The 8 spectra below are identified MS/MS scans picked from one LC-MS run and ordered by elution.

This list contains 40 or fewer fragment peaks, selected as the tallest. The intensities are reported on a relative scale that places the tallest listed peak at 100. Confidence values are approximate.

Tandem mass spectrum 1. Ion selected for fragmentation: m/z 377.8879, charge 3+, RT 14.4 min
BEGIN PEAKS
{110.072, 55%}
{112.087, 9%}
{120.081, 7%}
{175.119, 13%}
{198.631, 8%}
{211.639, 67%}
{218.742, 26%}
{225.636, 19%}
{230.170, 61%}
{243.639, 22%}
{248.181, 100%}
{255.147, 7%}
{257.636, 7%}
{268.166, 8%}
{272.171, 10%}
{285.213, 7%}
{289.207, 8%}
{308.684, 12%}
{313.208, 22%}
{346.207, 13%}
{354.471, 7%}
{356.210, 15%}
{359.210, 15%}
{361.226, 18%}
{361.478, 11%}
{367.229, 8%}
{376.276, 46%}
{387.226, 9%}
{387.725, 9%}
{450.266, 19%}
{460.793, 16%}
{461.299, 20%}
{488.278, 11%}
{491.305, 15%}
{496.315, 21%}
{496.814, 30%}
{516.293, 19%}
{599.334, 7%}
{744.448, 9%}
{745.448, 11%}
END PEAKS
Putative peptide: [TMT6plex]-ETRPFPR - 90%
Chemical formula: C48[13C]4H83N14[15N]O13
Matched intensity: 22%
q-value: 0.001
Protein match: Kinesin-like protein KIF1A (Kif1a, F1M4A4)
Explained peaks:
BEGIN PEAKS
{110.072, 55%} ?
{112.087, 9%} imm R-NH3
{120.081, 7%} imm F
{175.119, 13%} y1
{198.631, 8%} ?
{211.639, 67%} ?
{218.742, 26%} ?
{225.636, 19%} ?
{230.170, 61%} tag ion
{243.639, 22%} ?
{248.181, 100%} ?
{255.147, 7%} y2-NH3
{257.636, 7%} ?
{268.166, 8%} ?
{272.171, 10%} y2
{285.213, 7%} ?
{289.207, 8%} ?
{308.684, 12%} b3 2+
{313.208, 22%} ?
{346.207, 13%} ?
{354.471, 7%} ?
{356.210, 15%} ?
{359.210, 15%} b1
{361.226, 18%} ?
{361.478, 11%} ?
{367.229, 8%} ?
{376.276, 46%} ?
{387.226, 9%} y6 2+
{387.725, 9%} y6 2+ M+1
{450.266, 19%} ?
{460.793, 16%} ?
{461.299, 20%} ?
{488.278, 11%} ?
{491.305, 15%} ?
{496.315, 21%} ?
{496.814, 30%} ?
{516.293, 19%} y4
{599.334, 7%} b3-NH3
{744.448, 9%} ?
{745.448, 11%} ?
END PEAKS

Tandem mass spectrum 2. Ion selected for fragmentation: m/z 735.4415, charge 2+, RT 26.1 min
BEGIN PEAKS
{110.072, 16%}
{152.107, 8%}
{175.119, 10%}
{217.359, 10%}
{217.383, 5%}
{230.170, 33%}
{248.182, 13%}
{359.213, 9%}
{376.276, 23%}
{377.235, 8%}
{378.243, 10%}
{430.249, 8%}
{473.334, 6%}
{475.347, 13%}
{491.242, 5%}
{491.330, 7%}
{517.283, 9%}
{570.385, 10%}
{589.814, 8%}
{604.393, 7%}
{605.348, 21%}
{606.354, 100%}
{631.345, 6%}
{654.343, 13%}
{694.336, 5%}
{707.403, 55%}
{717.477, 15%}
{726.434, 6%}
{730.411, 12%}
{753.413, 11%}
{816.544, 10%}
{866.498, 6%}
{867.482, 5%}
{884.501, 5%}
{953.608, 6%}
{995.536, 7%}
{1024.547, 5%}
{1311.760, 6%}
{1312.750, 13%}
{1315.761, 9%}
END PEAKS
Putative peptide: [TMT6plex]-EASHVLEVK[TMT6plex] - 99%
Chemical formula: C60[13C]8H114N14[15N]2O19
Matched intensity: 36%
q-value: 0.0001
Protein match: Serine/threonine-protein kinase MRCK beta (Cdc42bpb, Q7TT49)
Explained peaks:
BEGIN PEAKS
{110.072, 16%} imm H
{152.107, 8%} ?
{175.119, 10%} ?
{217.359, 10%} ?
{217.383, 5%} ?
{230.170, 33%} tag ion
{248.182, 13%} ?
{359.213, 9%} b1
{376.276, 23%} y1
{377.235, 8%} ?
{378.243, 10%} ?
{430.249, 8%} b2
{473.334, 6%} ?
{475.347, 13%} y2
{491.242, 5%} ?
{491.330, 7%} ?
{517.283, 9%} b3
{570.385, 10%} ?
{589.814, 8%} ?
{604.393, 7%} y3
{605.348, 21%} ?
{606.354, 100%} ?
{631.345, 6%} ?
{654.343, 13%} b4
{694.336, 5%} ?
{707.403, 55%} ?
{717.477, 15%} y4
{726.434, 6%} precursor-H2O 2+
{730.411, 12%} ?
{753.413, 11%} b5
{816.544, 10%} y5
{866.498, 6%} b6
{867.482, 5%} ?
{884.501, 5%} ?
{953.608, 6%} y6
{995.536, 7%} b7
{1024.547, 5%} ?
{1311.760, 6%} ?
{1312.750, 13%} ?
{1315.761, 9%} ?
END PEAKS

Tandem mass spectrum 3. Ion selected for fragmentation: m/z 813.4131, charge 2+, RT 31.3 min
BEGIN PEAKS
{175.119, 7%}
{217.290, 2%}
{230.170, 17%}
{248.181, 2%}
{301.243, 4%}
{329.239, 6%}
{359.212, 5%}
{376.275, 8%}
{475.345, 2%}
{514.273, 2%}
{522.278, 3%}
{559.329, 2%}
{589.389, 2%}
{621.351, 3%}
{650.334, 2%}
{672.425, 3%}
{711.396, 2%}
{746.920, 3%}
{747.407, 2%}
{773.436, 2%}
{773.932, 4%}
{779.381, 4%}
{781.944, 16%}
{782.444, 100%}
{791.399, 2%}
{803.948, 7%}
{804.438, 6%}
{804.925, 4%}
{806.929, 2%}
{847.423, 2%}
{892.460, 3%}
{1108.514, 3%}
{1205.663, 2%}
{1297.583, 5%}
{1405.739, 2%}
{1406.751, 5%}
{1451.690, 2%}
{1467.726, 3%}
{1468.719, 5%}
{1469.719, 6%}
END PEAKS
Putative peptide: [TMT6plex]-VTEQC[Carbamidomethyl]FNTLER - 90%
Chemical formula: C66[13C]4H113N18[15N]O23S
Matched intensity: 17%
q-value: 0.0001
Protein match: Integrator complex subunit 10 (Ints10, A0ABK0M081)
Explained peaks:
BEGIN PEAKS
{175.119, 7%} y1
{217.290, 2%} ?
{230.170, 17%} tag ion
{248.181, 2%} ?
{301.243, 4%} a1
{329.239, 6%} b1
{359.212, 5%} ?
{376.275, 8%} ?
{475.345, 2%} ?
{514.273, 2%} ?
{522.278, 3%} ?
{559.329, 2%} b3
{589.389, 2%} ?
{621.351, 3%} ?
{650.334, 2%} ?
{672.425, 3%} ?
{711.396, 2%} ?
{746.920, 3%} ?
{747.407, 2%} ?
{773.436, 2%} ?
{773.932, 4%} ?
{779.381, 4%} ?
{781.944, 16%} ?
{782.444, 100%} ?
{791.399, 2%} ?
{803.948, 7%} ?
{804.438, 6%} ?
{804.925, 4%} ?
{806.929, 2%} ?
{847.423, 2%} b5
{892.460, 3%} ?
{1108.514, 3%} ?
{1205.663, 2%} ?
{1297.583, 5%} y10
{1405.739, 2%} ?
{1406.751, 5%} ?
{1451.690, 2%} ?
{1467.726, 3%} ?
{1468.719, 5%} ?
{1469.719, 6%} ?
END PEAKS

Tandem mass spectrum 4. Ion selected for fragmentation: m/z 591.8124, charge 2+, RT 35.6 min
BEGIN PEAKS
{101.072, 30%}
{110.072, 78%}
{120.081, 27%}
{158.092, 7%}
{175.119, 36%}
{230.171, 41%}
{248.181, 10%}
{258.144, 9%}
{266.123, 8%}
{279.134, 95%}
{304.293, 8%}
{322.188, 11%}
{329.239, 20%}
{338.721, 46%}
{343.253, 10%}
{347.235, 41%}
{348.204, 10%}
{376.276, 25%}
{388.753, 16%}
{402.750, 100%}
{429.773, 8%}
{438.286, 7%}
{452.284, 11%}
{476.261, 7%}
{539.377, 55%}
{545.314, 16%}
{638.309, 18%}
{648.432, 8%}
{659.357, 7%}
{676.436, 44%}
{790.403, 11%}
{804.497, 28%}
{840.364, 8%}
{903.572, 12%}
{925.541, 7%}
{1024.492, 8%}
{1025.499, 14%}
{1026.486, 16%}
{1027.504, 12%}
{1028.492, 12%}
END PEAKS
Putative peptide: [TMT6plex]-LSDNMFAR - 90%
Chemical formula: C48[13C]4H84N13[15N]O15S
Matched intensity: 19%
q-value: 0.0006
Protein match: Carboxypeptidase N subunit 2 (Cpn2, A6JRV3)
Explained peaks:
BEGIN PEAKS
{101.072, 30%} ?
{110.072, 78%} ?
{120.081, 27%} imm F
{158.092, 7%} y1-NH3
{175.119, 36%} y1
{230.171, 41%} tag ion
{248.181, 10%} ?
{258.144, 9%} ?
{266.123, 8%} ?
{279.134, 95%} ?
{304.293, 8%} ?
{322.188, 11%} ?
{329.239, 20%} ?
{338.721, 46%} ?
{343.253, 10%} b1
{347.235, 41%} ?
{348.204, 10%} ?
{376.276, 25%} ?
{388.753, 16%} ?
{402.750, 100%} ?
{429.773, 8%} ?
{438.286, 7%} ?
{452.284, 11%} ?
{476.261, 7%} ?
{539.377, 55%} ?
{545.314, 16%} b3
{638.309, 18%} y5
{648.432, 8%} ?
{659.357, 7%} b4
{676.436, 44%} ?
{790.403, 11%} b5
{804.497, 28%} ?
{840.364, 8%} y7
{903.572, 12%} ?
{925.541, 7%} ?
{1024.492, 8%} ?
{1025.499, 14%} ?
{1026.486, 16%} ?
{1027.504, 12%} ?
{1028.492, 12%} ?
END PEAKS

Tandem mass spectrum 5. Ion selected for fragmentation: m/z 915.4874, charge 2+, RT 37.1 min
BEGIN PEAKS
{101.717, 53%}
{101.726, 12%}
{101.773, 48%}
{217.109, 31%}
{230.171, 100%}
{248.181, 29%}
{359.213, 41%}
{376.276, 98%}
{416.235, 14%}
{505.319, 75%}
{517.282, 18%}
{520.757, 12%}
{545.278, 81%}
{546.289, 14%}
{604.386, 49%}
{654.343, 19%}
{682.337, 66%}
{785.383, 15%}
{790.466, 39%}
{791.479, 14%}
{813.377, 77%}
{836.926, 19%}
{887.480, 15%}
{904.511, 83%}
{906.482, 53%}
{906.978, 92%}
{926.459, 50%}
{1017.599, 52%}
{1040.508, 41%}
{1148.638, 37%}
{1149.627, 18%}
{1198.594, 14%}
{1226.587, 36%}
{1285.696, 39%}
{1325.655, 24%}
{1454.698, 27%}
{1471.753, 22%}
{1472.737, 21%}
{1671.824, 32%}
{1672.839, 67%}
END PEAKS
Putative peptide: [TMT6plex]-EGEHMINWVEK[TMT6plex] - 99%
Chemical formula: C76[13C]8H130N18[15N]2O23S
Matched intensity: 78%
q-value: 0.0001
Explained peaks:
BEGIN PEAKS
{101.717, 53%} ?
{101.726, 12%} ?
{101.773, 48%} ?
{217.109, 31%} ?
{230.171, 100%} tag ion
{248.181, 29%} ?
{359.213, 41%} b1
{376.276, 98%} y1
{416.235, 14%} b2
{505.319, 75%} y2
{517.282, 18%} a3
{520.757, 12%} b7 2+
{545.278, 81%} b3
{546.289, 14%} ?
{604.386, 49%} y3
{654.343, 19%} a4
{682.337, 66%} b4
{785.383, 15%} a5
{790.466, 39%} y4
{791.479, 14%} ?
{813.377, 77%} b5
{836.926, 19%} ?
{887.480, 15%} y5-NH3
{904.511, 83%} y5
{906.482, 53%} precursor-H2O 2+
{906.978, 92%} precursor-NH3 2+
{926.459, 50%} b6
{1017.599, 52%} y6
{1040.508, 41%} b7
{1148.638, 37%} y7
{1149.627, 18%} ?
{1198.594, 14%} a8
{1226.587, 36%} b8
{1285.696, 39%} y8
{1325.655, 24%} b9
{1454.698, 27%} b10
{1471.753, 22%} y10
{1472.737, 21%} ?
{1671.824, 32%} ?
{1672.839, 67%} ?
END PEAKS

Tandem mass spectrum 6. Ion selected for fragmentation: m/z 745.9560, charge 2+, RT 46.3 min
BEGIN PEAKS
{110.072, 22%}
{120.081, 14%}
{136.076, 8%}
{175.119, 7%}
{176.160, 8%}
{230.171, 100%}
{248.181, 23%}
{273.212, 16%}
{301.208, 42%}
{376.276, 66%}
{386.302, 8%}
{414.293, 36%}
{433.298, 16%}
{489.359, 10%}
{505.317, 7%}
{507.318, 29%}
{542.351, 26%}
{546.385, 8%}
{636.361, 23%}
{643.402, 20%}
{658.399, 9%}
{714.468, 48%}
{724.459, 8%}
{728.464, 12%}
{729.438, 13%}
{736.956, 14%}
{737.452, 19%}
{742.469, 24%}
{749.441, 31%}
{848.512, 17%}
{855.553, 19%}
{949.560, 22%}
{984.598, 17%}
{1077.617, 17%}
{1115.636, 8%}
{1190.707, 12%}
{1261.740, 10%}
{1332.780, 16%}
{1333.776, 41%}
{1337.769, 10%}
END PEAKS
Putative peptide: [TMT6plex]-ALQTVIEMK[TMT6plex] - 99%
Chemical formula: C61[13C]8H121N13[15N]2O18S
Matched intensity: 73%
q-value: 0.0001
Explained peaks:
BEGIN PEAKS
{110.072, 22%} ?
{120.081, 14%} ?
{136.076, 8%} ?
{175.119, 7%} ?
{176.160, 8%} ?
{230.171, 100%} tag ion
{248.181, 23%} ?
{273.212, 16%} a1
{301.208, 42%} b1
{376.276, 66%} y1
{386.302, 8%} a2
{414.293, 36%} b2
{433.298, 16%} ?
{489.359, 10%} ?
{505.317, 7%} ?
{507.318, 29%} y2
{542.351, 26%} b3
{546.385, 8%} ?
{636.361, 23%} y3
{643.402, 20%} b4
{658.399, 9%} ?
{714.468, 48%} a5
{724.459, 8%} b5-H2O
{728.464, 12%} ?
{729.438, 13%} ?
{736.956, 14%} precursor-H2O 2+
{737.452, 19%} precursor-H2O 2+ M+1
{742.469, 24%} b5
{749.441, 31%} y4
{848.512, 17%} y5
{855.553, 19%} b6
{949.560, 22%} y6
{984.598, 17%} b7
{1077.617, 17%} y7
{1115.636, 8%} b8
{1190.707, 12%} y8
{1261.740, 10%} ?
{1332.780, 16%} ?
{1333.776, 41%} ?
{1337.769, 10%} ?
END PEAKS

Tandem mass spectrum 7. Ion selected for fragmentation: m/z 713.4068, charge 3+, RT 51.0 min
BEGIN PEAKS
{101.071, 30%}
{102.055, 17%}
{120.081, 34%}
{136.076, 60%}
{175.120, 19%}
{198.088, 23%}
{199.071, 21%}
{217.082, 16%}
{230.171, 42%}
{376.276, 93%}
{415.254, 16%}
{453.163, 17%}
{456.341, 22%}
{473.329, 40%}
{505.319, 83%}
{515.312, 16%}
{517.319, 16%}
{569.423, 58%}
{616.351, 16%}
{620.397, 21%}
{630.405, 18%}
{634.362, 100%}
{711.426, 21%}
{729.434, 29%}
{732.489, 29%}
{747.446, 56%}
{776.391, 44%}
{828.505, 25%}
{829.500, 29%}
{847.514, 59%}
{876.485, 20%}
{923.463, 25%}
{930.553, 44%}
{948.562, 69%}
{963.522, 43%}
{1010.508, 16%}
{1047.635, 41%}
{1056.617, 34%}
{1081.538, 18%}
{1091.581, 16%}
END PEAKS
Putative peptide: [TMT6plex]-LLLYDTVQSELEEK[TMT6plex] - 99%
Chemical formula: C91[13C]8H162N18[15N]2O31
Matched intensity: 74%
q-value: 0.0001
Protein match: Breast cancer metastasis-suppressor 1-like (Predicted), isoform CRA_b (Brms1l, B1WC78)
Explained peaks:
BEGIN PEAKS
{101.071, 30%} imm Q
{102.055, 17%} imm E
{120.081, 34%} ?
{136.076, 60%} imm Y
{175.120, 19%} ?
{198.088, 23%} ?
{199.071, 21%} int(DT-H2O)
{217.082, 16%} int(DT)
{230.171, 42%} tag ion
{376.276, 93%} y1
{415.254, 16%} ?
{453.163, 17%} ?
{456.341, 22%} b2
{473.329, 40%} ?
{505.319, 83%} y2
{515.312, 16%} ?
{517.319, 16%} ?
{569.423, 58%} b3
{616.351, 16%} y3-H2O
{620.397, 21%} ?
{630.405, 18%} ?
{634.362, 100%} y3
{711.426, 21%} ?
{729.434, 29%} y4-H2O
{732.489, 29%} b4
{747.446, 56%} y4
{776.391, 44%} y11-H2O 2+
{828.505, 25%} ?
{829.500, 29%} b5-H2O
{847.514, 59%} b5
{876.485, 20%} y5
{923.463, 25%} ?
{930.553, 44%} b6-H2O
{948.562, 69%} b6
{963.522, 43%} y6
{1010.508, 16%} ?
{1047.635, 41%} b7
{1056.617, 34%} ?
{1081.538, 18%} ?
{1091.581, 16%} y7
END PEAKS

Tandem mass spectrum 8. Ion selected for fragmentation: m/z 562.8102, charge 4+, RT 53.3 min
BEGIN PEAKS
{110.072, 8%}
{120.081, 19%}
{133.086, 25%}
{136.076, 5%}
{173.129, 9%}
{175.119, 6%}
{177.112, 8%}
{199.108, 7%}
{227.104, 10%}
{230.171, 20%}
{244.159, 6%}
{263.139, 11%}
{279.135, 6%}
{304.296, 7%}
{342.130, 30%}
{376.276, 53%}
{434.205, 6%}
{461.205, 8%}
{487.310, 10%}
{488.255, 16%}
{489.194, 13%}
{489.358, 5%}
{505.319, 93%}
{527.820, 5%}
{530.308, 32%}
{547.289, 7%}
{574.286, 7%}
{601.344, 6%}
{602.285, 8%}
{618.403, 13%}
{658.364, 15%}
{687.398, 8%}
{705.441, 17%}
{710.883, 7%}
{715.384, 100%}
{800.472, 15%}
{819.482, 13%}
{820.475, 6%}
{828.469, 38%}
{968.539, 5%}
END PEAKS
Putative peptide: [TMT6plex]-EELGGLPEDFLNSLEK[TMT6plex] - 99%
Chemical formula: C95[13C]8H164N20[15N]2O33
Matched intensity: 72%
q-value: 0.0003
Protein match: Thimet oligopeptidase (Thop1, P24155)
Explained peaks:
BEGIN PEAKS
{110.072, 8%} ?
{120.081, 19%} imm F
{133.086, 25%} ?
{136.076, 5%} ?
{173.129, 9%} ?
{175.119, 6%} ?
{177.112, 8%} ?
{199.108, 7%} int(PE-CO)
{227.104, 10%} int(PE)
{230.171, 20%} tag ion
{244.159, 6%} y2-H2O 2+
{263.139, 11%} ?
{279.135, 6%} ?
{304.296, 7%} ?
{342.130, 30%} int(PED)
{376.276, 53%} y1
{434.205, 6%} ?
{461.205, 8%} ?
{487.310, 10%} y2-H2O
{488.255, 16%} b2
{489.194, 13%} ?
{489.358, 5%} ?
{505.319, 93%} y2
{527.820, 5%} ?
{530.308, 32%} ?
{547.289, 7%} ?
{574.286, 7%} ?
{601.344, 6%} b3
{602.285, 8%} int(PEDFL)
{618.403, 13%} y3
{658.364, 15%} b4
{687.398, 8%} ?
{705.441, 17%} y4
{710.883, 7%} y10 2+
{715.384, 100%} b5
{800.472, 15%} a6
{819.482, 13%} y5
{820.475, 6%} ?
{828.469, 38%} b6
{968.539, 5%} ?
END PEAKS

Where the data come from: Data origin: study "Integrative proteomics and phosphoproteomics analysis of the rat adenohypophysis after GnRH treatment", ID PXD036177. organism=Rattus norvegicus. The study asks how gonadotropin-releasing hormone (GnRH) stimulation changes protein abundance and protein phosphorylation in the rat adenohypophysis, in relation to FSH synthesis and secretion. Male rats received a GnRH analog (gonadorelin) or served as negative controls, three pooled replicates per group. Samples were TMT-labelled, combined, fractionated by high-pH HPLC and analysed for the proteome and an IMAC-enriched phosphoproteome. The proteins had been digested by trypsin. The instrument in this experiment was Q Exactive HF; ions were fragmented by HCD.